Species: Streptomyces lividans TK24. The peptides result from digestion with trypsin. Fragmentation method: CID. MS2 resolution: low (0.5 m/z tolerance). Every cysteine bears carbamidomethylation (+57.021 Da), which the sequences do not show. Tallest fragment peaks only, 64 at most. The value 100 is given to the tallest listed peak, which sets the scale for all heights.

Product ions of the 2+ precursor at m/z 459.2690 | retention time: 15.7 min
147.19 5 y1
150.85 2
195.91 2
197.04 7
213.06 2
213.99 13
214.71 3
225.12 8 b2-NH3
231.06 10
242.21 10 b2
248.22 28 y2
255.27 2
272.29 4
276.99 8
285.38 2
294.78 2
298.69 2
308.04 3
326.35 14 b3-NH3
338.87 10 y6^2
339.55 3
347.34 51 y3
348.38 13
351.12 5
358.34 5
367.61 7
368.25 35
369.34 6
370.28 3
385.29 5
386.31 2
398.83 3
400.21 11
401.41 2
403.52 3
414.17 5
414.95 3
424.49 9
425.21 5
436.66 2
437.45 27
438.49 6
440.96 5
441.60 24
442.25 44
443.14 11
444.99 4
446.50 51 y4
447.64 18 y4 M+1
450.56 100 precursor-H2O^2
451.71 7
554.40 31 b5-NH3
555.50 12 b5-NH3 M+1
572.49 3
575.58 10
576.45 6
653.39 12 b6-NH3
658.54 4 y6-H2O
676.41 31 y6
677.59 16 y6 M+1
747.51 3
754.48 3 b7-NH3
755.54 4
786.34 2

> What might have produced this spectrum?
QITEVVTK
Certainty: 0.99
Not ruled out: -

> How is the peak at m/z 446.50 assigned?
The peak at m/z 446.50 is assigned to y4, which represents the last 4 residues (VVTK), charge 1+.

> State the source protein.
YncI copper-binding domain-containing protein (SLIV_18485, A0ABM5R2R8), residues 100 to 107.